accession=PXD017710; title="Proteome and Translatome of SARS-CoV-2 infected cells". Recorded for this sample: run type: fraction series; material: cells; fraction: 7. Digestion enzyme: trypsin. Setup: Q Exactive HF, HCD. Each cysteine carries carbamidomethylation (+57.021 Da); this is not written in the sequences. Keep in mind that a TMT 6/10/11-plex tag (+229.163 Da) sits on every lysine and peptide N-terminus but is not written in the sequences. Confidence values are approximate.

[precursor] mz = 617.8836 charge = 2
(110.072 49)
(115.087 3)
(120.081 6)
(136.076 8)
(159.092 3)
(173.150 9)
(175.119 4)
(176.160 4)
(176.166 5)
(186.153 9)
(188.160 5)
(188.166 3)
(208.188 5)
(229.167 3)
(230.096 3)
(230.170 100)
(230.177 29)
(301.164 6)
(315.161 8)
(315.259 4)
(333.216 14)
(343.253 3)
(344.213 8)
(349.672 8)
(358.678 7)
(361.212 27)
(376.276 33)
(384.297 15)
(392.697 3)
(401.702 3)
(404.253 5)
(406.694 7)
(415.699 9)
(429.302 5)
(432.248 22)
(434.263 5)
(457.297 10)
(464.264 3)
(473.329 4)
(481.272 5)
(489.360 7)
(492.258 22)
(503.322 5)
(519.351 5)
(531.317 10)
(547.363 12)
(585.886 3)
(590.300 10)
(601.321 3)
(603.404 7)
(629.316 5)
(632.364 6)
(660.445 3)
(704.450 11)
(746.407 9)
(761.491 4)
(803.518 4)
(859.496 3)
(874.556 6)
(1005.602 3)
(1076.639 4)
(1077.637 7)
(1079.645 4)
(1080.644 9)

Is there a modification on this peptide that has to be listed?
None to report.

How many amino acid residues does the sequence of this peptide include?
Its length is 7 residues.

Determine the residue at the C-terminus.
That is lysine (K).

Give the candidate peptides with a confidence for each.
1. MAVTNLK	very high

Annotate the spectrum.
cleaved tag at 230.170, a1 at 333.216, y4-NH3(2+) at 344.213, b1 at 361.212, y1 at 376.276, a2 at 404.253, b2 at 432.248, y2 at 489.360, a3 at 503.322, b3 at 531.317, y3 at 603.404, b4 at 632.364, y4 at 704.450, b5 at 746.407, y5 at 803.518, b6 at 859.496, y6 at 874.556

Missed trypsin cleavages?
It has none.

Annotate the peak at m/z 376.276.
Assignment for m/z 376.276: y1, i.e. the last residue (K), charge 1+.